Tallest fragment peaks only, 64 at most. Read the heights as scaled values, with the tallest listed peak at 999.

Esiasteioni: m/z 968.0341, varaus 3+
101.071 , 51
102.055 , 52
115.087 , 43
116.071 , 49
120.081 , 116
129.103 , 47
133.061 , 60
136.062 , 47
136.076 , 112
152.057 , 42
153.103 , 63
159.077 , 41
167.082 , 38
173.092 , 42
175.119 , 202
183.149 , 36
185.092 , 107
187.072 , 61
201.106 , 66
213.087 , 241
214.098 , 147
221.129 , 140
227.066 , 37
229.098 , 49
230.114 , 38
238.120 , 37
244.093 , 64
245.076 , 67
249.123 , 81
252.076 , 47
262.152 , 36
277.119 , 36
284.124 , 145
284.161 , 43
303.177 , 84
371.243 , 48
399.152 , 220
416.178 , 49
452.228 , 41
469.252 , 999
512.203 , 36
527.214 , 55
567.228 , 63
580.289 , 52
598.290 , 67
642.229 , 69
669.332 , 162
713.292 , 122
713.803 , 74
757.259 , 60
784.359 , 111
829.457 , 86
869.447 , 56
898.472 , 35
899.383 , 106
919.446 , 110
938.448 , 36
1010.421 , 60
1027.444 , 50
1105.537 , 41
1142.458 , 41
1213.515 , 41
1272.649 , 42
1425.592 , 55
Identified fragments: [(175.119, "y1 +R"), (303.177, "y2 +Q"), (567.228, "y4 +PS[+79.9663]"), (249.123, "b2 +TF"), (469.252, "y4-H3PO4"), (598.290, "y5-H3PO4"), (669.332, "y6-H3PO4"), (784.359, "y7-H3PO4"), (899.383, "y8-H3PO4"), (1027.444, "y9-H3PO4"), (1142.458, "y10-H3PO4"), (1213.515, "y11-H3PO4"), (1425.592, "y13-H3PO4"), (713.292, "y13-H3PO4++"), (221.129, "a2"), (159.077, "internal EG-CO"), (185.092, "internal PD-CO"), (187.072, "internal EG"), (213.087, "internal PD"), (227.066, "internal DE-H2O"), (244.093, "internal DQ"), (245.076, "internal DE"), (277.119, "internal FE"), (284.124, "internal PDA"), (399.152, "internal PDAD"), (101.071, "imm(Q)"), (102.055, "imm(E)"), (120.081, "imm(F)")]
Match: TFEGLDDEDEPMPDADQDDAEPS[+79.9663]QR (0.99)
Elemental formula: C114H169N30O55PS
Theoretical neutral mass: 2901.0808 Da
Precursor mass error: -0.1 ppm
Intensity explained: 64%
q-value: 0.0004
Precursor neutral mass: 2901.080 Da
Residues whose order the peaks leave open: T1-F2, E3-E21, P22-S23

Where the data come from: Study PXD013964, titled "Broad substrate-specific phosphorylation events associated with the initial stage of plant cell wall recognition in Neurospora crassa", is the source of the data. This one is from Neurospora crassa. Cleaved with trypsin. Spectrometer: Q Exactive.